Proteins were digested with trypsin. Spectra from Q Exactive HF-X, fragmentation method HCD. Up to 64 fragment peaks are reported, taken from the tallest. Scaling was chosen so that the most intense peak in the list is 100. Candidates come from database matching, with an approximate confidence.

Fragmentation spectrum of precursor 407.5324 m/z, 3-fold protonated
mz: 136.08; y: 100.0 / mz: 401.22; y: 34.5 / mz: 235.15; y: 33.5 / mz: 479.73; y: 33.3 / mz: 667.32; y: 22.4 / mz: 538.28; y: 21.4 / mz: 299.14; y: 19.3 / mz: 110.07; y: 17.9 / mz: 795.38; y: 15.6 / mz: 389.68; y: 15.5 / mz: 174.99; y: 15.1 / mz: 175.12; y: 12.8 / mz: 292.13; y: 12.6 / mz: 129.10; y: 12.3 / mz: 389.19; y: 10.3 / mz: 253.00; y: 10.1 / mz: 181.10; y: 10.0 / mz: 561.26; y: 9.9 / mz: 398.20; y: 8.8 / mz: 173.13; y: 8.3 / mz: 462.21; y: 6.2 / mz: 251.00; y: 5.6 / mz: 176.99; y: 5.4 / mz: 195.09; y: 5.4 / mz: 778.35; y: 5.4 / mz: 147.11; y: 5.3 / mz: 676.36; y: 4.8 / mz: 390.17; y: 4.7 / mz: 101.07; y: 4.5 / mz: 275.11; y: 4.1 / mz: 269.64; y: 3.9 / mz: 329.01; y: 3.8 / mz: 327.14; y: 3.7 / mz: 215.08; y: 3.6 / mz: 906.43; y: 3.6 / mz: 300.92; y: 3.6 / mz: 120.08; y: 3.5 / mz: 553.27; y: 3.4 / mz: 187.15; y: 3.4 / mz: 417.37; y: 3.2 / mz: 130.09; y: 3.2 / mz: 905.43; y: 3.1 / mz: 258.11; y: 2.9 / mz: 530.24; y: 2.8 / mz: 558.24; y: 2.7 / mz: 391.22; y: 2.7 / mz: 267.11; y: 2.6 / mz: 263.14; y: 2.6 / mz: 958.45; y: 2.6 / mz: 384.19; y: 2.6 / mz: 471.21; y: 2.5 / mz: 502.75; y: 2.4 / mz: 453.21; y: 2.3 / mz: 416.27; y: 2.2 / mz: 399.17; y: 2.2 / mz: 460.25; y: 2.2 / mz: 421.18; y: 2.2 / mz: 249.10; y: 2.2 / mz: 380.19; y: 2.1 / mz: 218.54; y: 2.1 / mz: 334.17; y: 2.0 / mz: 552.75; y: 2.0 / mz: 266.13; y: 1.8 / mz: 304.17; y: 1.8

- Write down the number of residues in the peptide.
  Length: 9 residues.

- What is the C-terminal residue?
  It is arginine (R).

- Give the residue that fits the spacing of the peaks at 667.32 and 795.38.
  The separation is 128.06, consistent with glutamine (Q) at residue mass 128.06.

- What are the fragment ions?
  y1	175.12
y2	304.17
y3	401.22
y4	538.28
y4(2+)	269.64
y5	667.32
y5(2+)	334.17
y6	795.38
y6(2+)	398.20
y7	958.45
y7(2+)	479.73
y8(2+)	561.26
b2	263.14
y3-17	384.19
y6-17	778.35
y6-18(2+)	389.19
y6-17(2+)	389.68
y7-17(2+)	471.21
a2	235.15
EH-18 internal	249.10
QE internal	258.11
EH internal	267.11
YQ internal	292.13
YY-28 internal	299.14
YY internal	327.14
YQEH internal	558.24
imm. Q	101.07
imm. H	110.07
imm. Y	136.08

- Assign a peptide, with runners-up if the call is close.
  VYYQEHPER
P(correct): 99%
Alternative assignments: none in contention

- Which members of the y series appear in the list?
  y1, y2, y3, y4, y5, y6, y7 and y8.

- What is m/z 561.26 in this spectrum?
  m/z 561.26: y8(2+), the last 8 residues (YYQEHPER), charge 2+.

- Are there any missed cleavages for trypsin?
  There are none.